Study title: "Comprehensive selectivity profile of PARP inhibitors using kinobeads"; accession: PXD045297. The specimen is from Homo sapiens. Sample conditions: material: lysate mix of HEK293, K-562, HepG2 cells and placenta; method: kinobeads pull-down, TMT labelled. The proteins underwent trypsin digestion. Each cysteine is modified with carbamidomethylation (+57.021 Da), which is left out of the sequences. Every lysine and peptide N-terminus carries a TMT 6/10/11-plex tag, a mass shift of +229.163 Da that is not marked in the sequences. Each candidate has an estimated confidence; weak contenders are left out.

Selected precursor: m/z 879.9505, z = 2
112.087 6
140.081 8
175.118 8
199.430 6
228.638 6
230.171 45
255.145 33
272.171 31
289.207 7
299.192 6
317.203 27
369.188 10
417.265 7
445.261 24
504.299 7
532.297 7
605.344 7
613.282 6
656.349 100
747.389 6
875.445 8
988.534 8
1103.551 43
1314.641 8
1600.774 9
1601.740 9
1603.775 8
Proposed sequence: SQSTNQLDVGNNPR [99%]
Mods: only the fixed ones; Formula: C68[13C]4H120N23[15N]O27; Mass error: +0.3 ppm; Bonds covered: 9 of 13; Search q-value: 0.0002; Protein's organism: Homo sapiens; Observed mass: 1757.886 Da; Peptide ends: one end was not made by the enzyme; Order not fixed by the main ion series: T4-N5, V9-N12
Fragment ions:
- 656.349: y6
- 230.171: intact tag
- 1103.551: b8
- 255.145: y2-NH3
- 272.171: y2
- 317.203: b1
- 445.261: b2
- 369.188: y3-NH3
- 875.445: b6
- 175.118: y1
- 988.534: b7
- 1314.641: y12
- 289.207: a1
- 504.299: a3
- 417.265: a2
- 532.297: b3
- 112.087: immonium R-NH3
- 747.389: b5